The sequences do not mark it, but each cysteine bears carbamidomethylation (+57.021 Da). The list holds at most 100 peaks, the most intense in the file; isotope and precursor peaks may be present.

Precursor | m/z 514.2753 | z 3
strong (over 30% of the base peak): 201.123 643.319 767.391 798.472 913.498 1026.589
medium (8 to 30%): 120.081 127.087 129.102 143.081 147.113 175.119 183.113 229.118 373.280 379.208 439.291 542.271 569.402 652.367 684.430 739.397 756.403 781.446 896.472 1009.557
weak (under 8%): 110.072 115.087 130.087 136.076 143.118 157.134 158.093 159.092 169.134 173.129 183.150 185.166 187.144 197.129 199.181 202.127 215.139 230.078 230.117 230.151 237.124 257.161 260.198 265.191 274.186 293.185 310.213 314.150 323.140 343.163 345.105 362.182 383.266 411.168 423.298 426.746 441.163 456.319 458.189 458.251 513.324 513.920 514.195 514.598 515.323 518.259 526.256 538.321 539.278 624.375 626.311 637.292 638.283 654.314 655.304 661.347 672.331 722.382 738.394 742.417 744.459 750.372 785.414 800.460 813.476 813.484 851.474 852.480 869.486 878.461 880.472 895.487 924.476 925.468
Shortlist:
1) AAETQK(+43.01)LLTYGFR - fairly confident
PTMs: carbamylation on K6; Intensity explained: 20%; Bond coverage: 7 of 12; Measured neutral mass: 1539.804 Da
Matched peaks: [(643.319, "y5"), (542.271, "y4"), (756.403, "y6"), (379.208, "y3"), (120.081, "imm(F)"), (175.119, "y1"), (143.081, "b2"), (136.076, "imm(Y)"), (115.087, "a2"), (869.486, "y7"), (672.331, "b6"), (655.304, "b6-NH3"), (738.394, "y6-H2O"), (654.314, "b6-H2O"), (785.414, "b7"), (362.182, "y3-NH3"), (851.474, "y7-H2O"), (158.093, "y1-NH3")]

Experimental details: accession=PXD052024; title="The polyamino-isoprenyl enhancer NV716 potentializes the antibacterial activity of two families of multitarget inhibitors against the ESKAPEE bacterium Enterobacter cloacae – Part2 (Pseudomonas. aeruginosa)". Species of origin: Pseudomonas aeruginosa BWHPSA046. Sample conditions: strain: PAO1; material: total cell lysate; extract: streptavidin enrichment of desthiobiotin-clicked proteins. Protease used: trypsin. Tandem mass spectra were obtained on Q Exactive Plus. Note that fragments of known charge are reported as if singly charged.